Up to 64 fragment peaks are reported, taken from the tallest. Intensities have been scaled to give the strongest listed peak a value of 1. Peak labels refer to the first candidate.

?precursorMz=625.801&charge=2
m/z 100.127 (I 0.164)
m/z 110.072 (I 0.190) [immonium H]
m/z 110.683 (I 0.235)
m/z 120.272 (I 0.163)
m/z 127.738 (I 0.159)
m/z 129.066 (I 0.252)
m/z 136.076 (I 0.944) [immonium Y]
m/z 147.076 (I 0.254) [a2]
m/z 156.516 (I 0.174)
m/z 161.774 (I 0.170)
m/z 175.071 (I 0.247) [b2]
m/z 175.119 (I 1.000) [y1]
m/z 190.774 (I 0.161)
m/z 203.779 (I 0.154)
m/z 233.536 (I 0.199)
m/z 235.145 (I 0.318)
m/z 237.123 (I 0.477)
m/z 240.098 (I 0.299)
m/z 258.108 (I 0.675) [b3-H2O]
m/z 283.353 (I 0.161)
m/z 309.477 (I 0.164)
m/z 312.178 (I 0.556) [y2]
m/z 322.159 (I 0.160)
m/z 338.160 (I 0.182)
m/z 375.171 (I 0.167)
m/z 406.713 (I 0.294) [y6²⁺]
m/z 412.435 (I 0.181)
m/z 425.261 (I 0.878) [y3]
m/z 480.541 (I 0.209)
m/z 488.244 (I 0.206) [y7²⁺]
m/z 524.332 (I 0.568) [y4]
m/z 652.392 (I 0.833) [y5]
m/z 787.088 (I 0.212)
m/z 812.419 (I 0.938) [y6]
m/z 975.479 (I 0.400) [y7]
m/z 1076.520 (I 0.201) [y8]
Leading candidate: SSTYC(+57.02)QVIHR
Est. probability: 0.99
Could also be: none found
PTMs: carbamidomethylation on C5
Theoretical neutral mass: 1249.5874 Da
Explained intensity: 65%
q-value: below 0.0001
From protein: Methanethiol oxidase (selenbp1, A0A8C4DN00)
Protein positions: 68-77
Residues whose order the peaks leave open: none

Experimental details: Sample from Dicentrarchus labrax. Sample conditions: material: liver; time: 85 days of feeding. Peptides were generated by digestion with trypsin. Instrument for these spectra: Q Exactive.